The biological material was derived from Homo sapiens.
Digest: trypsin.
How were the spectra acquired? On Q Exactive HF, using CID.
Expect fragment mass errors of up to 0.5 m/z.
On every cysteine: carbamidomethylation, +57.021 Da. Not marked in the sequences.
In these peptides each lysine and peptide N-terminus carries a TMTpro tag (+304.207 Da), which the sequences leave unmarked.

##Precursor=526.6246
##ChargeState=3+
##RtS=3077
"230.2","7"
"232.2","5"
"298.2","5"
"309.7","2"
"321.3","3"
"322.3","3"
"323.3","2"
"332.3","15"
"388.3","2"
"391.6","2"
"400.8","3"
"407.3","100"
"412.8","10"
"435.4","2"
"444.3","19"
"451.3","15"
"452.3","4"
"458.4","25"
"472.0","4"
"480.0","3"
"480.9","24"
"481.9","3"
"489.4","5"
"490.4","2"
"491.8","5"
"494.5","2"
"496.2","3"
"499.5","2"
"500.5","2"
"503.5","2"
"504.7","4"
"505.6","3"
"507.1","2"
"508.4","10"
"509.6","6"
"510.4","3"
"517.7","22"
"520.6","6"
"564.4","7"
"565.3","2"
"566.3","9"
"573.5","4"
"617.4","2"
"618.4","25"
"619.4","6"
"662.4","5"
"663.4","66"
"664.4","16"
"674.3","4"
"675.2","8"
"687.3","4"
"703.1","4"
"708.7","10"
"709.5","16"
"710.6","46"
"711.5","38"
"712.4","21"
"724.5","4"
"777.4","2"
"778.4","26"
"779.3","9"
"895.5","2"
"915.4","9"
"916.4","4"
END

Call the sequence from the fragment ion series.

Precursor m/z = 526.6246, charge = 3+, neutral mass = 1576.852 Da.

Beginning at water plus a proton (19.018), read the y ions from the C-terminus:
y1 451.3: +432.3 = K(+304.21)
y2 566.3: +115.0 = D
y3 663.4: +97.1 = P
Delta mass, final y ion to intact peptide (MH+): 914.5 = a gap of unknown composition

b ions in order from the N-terminus, measured from a proton (1.007):
b2 489.4: +488.4 = a gap that fits A + L/I, or P + S, after taking off the terminal +304.21 (order open)
b3 618.4: +129.0 = E
b4 778.4: +160.0 = C(+57.02)
b5 915.4: +137.0 = H
Gap between the last b ion and the whole peptide (MH+, less water): 644.4 = a gap of unknown composition

So far the sequence reads <488.4>ECHPDK, with masses in place of the unread parts.

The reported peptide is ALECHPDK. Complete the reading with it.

(tmtpro)-AL accounts for the 488.4 gap (calc. 488.328).
The peptide's calculated mass is 1576.853 Da.

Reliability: high, 99%
Annotated peaks: y_3^2 332.3 | y_4^2 400.8 | y_1 451.3 | y_1+i 452.3 | b_5^2 458.4 | y_5^2 480.9 | b_2 489.4 | b_7^2 564.4 | y_2 566.3 | b_3 618.4 | b_3+i 619.4 | y_3 663.4 | y_3+i 664.4 | b_4 778.4 | b_4+i 779.3 | b_5 915.4 | b_5+i 916.4